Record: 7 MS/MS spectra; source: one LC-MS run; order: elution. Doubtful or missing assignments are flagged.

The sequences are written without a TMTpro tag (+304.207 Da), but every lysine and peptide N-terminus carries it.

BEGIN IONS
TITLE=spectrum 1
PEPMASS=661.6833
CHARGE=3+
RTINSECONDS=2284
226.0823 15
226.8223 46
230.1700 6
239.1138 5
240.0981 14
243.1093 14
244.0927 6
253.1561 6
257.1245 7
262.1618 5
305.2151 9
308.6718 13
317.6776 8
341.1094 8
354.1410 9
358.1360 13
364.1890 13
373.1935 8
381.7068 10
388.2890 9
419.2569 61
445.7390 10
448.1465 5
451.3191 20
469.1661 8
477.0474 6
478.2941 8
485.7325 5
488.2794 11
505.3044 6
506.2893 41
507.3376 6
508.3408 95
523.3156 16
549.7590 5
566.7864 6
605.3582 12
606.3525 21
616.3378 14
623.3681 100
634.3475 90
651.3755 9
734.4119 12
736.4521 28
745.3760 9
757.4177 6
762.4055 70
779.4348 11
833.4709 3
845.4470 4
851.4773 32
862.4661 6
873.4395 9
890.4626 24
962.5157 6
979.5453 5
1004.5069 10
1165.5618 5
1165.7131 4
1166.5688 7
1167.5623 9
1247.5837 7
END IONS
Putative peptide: NSQQQNQDLN(+0.98)GK
Estimated confidence: very strong, 99%
Explained intensity: 71%
From protein: Uncharacterized protein (Bd0635, Q6MQ49)
Precursor neutral mass: 1982.028 Da
Peak annotations: 243.1093 = internal QN; 244.0927 = internal QD; 257.1245 = internal QQ; 305.2151 = tag ion; 358.1360 = internal NQD; 419.2569 = b1; 451.3191 = y1; 478.2941 = a2; 488.2794 = b2-H2O; 506.2893 = b2; 508.3408 = y2; 605.3582 = y3-H2O; 606.3525 = a3; 616.3378 = b3-H2O; 623.3681 = y3; 634.3475 = b3; 734.4119 = a4; 736.4521 = y4; 745.3760 = b4-NH3; 762.4055 = b4; 833.4709 = y5-H2O; 851.4773 = y5; 862.4661 = a5; 873.4395 = b5-NH3; 890.4626 = b5; 962.5157 = y6-NH3; 979.5453 = y6; 1004.5069 = b6; 1247.5837 = b8

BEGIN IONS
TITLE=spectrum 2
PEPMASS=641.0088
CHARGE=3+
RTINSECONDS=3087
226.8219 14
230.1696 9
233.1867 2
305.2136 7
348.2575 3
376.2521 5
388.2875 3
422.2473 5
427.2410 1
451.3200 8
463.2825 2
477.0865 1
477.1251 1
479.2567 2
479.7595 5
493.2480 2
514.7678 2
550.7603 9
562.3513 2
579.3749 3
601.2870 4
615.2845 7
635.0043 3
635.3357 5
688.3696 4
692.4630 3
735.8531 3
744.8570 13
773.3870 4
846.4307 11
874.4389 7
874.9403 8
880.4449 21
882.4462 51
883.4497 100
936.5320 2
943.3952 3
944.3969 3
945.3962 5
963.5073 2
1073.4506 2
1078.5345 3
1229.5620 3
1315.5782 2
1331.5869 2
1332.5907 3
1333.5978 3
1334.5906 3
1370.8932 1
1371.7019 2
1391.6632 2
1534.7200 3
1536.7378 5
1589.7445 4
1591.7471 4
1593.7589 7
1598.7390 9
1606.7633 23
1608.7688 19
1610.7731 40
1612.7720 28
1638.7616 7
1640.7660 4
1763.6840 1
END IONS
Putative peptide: ASSGLNEDEIQK with a sodium ion in place of a proton (+21.982 Da) (unlocalised)
Estimated confidence: weak, 40%
Precursor neutral mass: 1920.005 Da
Peak annotations: 305.2136 = tag ion; 348.2575 = a1; 376.2521 = b1; 422.2473 = y4 2+; 451.3200 = y1; 463.2825 = b2; 479.7595 = y5 2+; 562.3513 = y2-NH3; 579.3749 = y2; 635.0043 = precursor-H2O 3+; 635.3357 = precursor-NH3 3+; 692.4630 = y3; 773.3870 = y11 2+; 963.5073 = b7; 1078.5345 = b8; 1229.5620 = b9; 1371.7019 = y9

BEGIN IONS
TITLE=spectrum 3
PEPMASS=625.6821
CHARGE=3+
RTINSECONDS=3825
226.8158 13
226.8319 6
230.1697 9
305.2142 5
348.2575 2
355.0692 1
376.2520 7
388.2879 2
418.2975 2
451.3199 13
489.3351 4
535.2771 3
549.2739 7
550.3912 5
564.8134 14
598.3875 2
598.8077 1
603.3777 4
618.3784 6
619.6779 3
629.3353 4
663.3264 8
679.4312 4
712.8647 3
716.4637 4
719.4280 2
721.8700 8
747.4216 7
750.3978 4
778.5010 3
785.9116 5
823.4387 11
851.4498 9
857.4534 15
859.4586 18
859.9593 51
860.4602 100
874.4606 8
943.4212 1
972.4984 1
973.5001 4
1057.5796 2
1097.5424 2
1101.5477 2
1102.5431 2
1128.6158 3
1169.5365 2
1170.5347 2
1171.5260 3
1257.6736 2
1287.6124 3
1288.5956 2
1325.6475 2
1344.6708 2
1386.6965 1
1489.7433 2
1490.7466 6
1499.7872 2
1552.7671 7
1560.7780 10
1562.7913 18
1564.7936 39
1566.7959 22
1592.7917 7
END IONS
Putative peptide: ALEEAGAEVEVK plus a sodium ion in place of a proton (+21.982 Da), site not determined
Estimated confidence: strong, 90%
Precursor neutral mass: 1874.024 Da
Peak annotations: 305.2142 = tag ion; 348.2575 = a1; 376.2520 = b1; 451.3199 = y1; 489.3351 = b2; 550.3912 = y2; 564.8134 = y8 2+; 618.3784 = b3; 619.6779 = precursor-H2O 3+; 629.3353 = y9 2+; 679.4312 = y3; 719.4280 = a4; 747.4216 = b4; 750.3978 = y11 2+; 778.5010 = y4; 1057.5796 = y7; 1097.5424 = b8; 1128.6158 = y8; 1257.6736 = y9; 1325.6475 = b10; 1386.6965 = y10; 1499.7872 = y11

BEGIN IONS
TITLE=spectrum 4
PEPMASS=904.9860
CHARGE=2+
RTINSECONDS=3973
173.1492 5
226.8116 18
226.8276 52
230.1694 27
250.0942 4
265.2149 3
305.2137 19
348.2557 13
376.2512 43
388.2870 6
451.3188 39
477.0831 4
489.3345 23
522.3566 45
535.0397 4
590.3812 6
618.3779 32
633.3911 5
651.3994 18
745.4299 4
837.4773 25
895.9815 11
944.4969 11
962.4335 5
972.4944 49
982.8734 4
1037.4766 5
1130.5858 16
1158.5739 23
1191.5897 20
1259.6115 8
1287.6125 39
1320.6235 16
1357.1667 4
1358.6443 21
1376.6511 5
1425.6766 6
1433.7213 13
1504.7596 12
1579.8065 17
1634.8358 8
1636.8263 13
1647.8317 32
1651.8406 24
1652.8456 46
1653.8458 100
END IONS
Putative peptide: ALEGD(-18.01)AEWEAK
Estimated confidence: weak, 60%
Alternative assignments: ALEGDAE(-18.01)WEAK [very weak, 25%]
These differ only in where the modification sits.
Precursor neutral mass: 1807.957 Da
Peak annotations under the best match: 305.2137 = tag ion; 348.2557 = a1; 376.2512 = b1; 451.3188 = y1; 489.3345 = b2; 522.3566 = y2; 590.3812 = a3; 618.3779 = b3; 633.3911 = y3-H2O; 651.3994 = y3; 837.4773 = y4; 895.9815 = precursor-H2O 2+; 944.4969 = a7; 972.4944 = b7; 1130.5858 = a8; 1158.5739 = b8; 1191.5897 = y8; 1287.6125 = b9; 1358.6443 = b10; 1433.7213 = y10

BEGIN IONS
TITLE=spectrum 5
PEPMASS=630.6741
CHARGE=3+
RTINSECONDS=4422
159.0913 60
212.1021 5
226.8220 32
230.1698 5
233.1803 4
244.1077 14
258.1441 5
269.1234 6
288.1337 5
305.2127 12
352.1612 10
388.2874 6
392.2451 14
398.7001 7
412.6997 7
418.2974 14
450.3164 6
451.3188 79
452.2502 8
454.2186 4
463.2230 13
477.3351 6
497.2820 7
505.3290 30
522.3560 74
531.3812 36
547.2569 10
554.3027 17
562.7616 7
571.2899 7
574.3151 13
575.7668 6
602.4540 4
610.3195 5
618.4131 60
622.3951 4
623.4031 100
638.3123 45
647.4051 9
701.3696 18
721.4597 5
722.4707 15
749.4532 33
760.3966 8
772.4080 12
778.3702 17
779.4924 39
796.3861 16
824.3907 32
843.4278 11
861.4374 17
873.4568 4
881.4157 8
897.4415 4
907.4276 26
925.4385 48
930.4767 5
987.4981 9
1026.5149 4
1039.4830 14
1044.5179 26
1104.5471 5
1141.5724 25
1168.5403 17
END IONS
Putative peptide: unknown
Precursor neutral mass: 1889.000 Da

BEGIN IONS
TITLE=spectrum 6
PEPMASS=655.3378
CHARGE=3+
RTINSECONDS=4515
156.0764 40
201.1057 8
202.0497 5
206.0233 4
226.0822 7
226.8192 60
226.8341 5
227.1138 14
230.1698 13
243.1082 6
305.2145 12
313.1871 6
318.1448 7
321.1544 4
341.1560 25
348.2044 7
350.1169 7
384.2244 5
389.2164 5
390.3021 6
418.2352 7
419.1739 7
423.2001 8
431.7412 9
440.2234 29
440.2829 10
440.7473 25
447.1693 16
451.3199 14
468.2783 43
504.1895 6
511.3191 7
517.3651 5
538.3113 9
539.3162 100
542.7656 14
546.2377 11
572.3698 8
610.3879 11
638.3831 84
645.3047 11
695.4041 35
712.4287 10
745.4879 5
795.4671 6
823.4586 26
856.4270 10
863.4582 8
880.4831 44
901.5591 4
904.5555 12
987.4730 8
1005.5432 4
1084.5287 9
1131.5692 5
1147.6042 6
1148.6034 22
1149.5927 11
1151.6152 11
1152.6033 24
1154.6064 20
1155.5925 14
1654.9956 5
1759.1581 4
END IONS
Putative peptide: YAVGQGPMW(+31.99)VVVNAH
Estimated confidence: strong, 85%
Explained intensity: 63%
Precursor neutral mass: 1962.992 Da
Peak annotations: 156.0764 = y1; 227.1138 = y2; 243.1082 = internal GQG; 305.2145 = tag ion; 313.1871 = internal VVN; 318.1448 = internal W(+31.99)V; 341.1560 = y3; 350.1169 = internal MW(+31.99); 384.2244 = internal VVNA; 423.2001 = y4-NH3; 440.2234 = y4; 440.2829 = a1; 447.1693 = internal PMW(+31.99); 468.2783 = b1; 504.1895 = internal GPMW(+31.99); 511.3191 = a2; 539.3162 = b2; 542.7656 = y9 2+; 546.2377 = internal PMW(+31.99)V; 610.3879 = a3; 638.3831 = b3; 645.3047 = internal PMW(+31.99)VV; 695.4041 = b4; 795.4671 = a5; 823.4586 = b5; 856.4270 = y7; 863.4582 = b6-NH3; 880.4831 = b6; 987.4730 = y8; 1084.5287 = y9

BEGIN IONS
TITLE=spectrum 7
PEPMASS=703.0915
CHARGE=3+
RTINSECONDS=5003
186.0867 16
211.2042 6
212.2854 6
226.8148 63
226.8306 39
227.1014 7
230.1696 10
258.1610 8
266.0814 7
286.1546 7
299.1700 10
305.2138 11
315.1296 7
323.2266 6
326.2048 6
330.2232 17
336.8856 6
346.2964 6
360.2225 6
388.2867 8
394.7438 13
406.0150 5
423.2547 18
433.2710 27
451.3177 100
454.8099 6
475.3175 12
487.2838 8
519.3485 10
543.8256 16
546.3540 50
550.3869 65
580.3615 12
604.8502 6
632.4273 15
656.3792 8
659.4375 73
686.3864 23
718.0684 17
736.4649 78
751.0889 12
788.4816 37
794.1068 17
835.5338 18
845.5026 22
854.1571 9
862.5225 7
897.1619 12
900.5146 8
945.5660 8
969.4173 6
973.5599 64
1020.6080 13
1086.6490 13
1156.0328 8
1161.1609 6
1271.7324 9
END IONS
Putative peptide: QLLEGQIGQVWVK with an M+1 precursor
Estimated confidence: very strong, 99%
Explained intensity: 59%
From protein: Exodeoxyribonuclease 7 large subunit (xseA, Q6MR97)
Precursor neutral mass: 2106.253 Da (M+1 peak)
Peak annotations: 186.0867 = internal GQ; 258.1610 = internal VW-CO; 286.1546 = internal VW; 299.1700 = internal GQI; 305.2138 = tag ion; 315.1296 = internal EGQ; 360.2225 = y3-NH3 2+; 433.2710 = b1; 451.3177 = y1; 546.3540 = b2; 550.3869 = y2; 659.4375 = b3; 736.4649 = y3; 788.4816 = b4; 835.5338 = y4; 845.5026 = b5; 945.5660 = a6; 973.5599 = b6; 1020.6080 = y6; 1086.6490 = b7; 1271.7324 = b9

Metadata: Peptides were produced with trypsin as the protease. MS instrument: Orbitrap Fusion Lumos.